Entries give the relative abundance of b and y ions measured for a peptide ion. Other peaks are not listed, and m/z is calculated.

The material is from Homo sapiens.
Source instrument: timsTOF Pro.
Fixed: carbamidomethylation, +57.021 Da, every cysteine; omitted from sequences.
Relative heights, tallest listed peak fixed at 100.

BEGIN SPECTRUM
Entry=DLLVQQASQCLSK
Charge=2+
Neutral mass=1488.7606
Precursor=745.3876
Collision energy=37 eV
342.202 <90> <b3>
347.229 <97> <y3>
441.271 <18> <b4>
507.260 <64> <y4>
569.329 <66> <b5>
635.318 <53> <y5>
722.350 <56> <y6>
768.425 <75> <b7>
793.387 <69> <y7>
921.446 <61> <y8>
1049.504 <84> <y9>
1143.546 <30> <b10>
1148.573 <100> <y10>
1261.657 <19> <y11>
END SPECTRUM

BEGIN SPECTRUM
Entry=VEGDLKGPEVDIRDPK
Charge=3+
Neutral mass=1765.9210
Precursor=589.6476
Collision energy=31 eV
229.118 <34> <b2>
244.166 <13> <y2>
401.167 <45> <b4>
486.261 <14> <y8²⁺>
512.769 <26> <b10²⁺>
514.251 <16> <b5>
534.788 <22> <y9²⁺>
627.346 <45> <y11²⁺>
628.378 <21> <y5>
642.346 <23> <b6>
699.367 <21> <b7>
704.875 <25> <b13²⁺>
743.405 <19> <y6>
762.389 <100> <b14²⁺>
769.912 <40> <y14²⁺>
834.434 <27> <y15²⁺>
842.473 <17> <y7>
925.463 <13> <b9>
971.516 <24> <y8>
1125.590 <6> <y10>
1139.558 <21> <b11>
1253.685 <18> <y11>
END SPECTRUM

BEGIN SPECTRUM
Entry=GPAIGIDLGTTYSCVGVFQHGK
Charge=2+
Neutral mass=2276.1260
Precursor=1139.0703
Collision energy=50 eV
339.203 <61> <b4>
396.224 <100> <b5>
509.308 <71> <b6>
616.320 <67> <y5>
624.335 <85> <b7>
737.419 <52> <b8>
772.410 <60> <y7>
1031.509 <48> <y9>
1118.541 <26> <y10>
1281.604 <16> <y11>
1483.700 <15> <y13>
1540.721 <31> <y14>
1653.805 <15> <y15>
END SPECTRUM

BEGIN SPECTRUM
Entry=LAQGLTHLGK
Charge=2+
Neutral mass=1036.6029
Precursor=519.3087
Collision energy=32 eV
204.134 <16> <y2>
313.187 <25> <b3>
317.218 <62> <y3>
454.277 <25> <y4>
483.293 <27> <b5>
555.325 <40> <y5>
584.340 <13> <b6>
668.409 <13> <y6>
721.399 <20> <b7>
725.430 <100> <y7>
834.483 <10> <b8>
853.489 <49> <y8>
891.505 <12> <b9>
924.526 <27> <y9>
END SPECTRUM

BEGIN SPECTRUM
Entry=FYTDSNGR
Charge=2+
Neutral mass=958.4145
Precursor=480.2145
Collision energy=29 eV
311.139 <20> <b2>
346.183 <24> <y3>
412.187 <32> <b3>
433.215 <28> <y4>
548.242 <24> <y5>
649.290 <100> <y6>
812.353 <51> <y7>
END SPECTRUM

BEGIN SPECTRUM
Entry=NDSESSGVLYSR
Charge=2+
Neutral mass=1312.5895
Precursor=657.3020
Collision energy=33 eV
425.214 <5> <y3>
538.298 <77> <y4>
677.237 <48> <b7>
694.388 <100> <y6>
781.420 <45> <y7>
868.452 <16> <y8>
997.495 <60> <y9>
1084.527 <27> <y10>
1199.554 <32> <y11>
END SPECTRUM

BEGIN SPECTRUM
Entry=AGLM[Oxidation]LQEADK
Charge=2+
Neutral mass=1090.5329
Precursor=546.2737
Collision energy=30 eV
242.150 <35> <b3>
262.140 <19> <y2>
389.185 <38> <b4>
462.219 <18> <y4>
590.278 <100> <y5>
703.362 <48> <y6>
850.398 <33> <y7>
945.435 <12> <b9>
963.482 <18> <y8>
1020.503 <24> <y9>
END SPECTRUM

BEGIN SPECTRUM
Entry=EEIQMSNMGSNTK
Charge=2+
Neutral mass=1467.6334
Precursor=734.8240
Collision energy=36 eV
449.235 <91> <y4>
500.235 <100> <b4>
506.257 <68> <y5>
751.340 <70> <y7>
838.372 <69> <y8>
969.413 <58> <y9>
1097.471 <77> <y10>
END SPECTRUM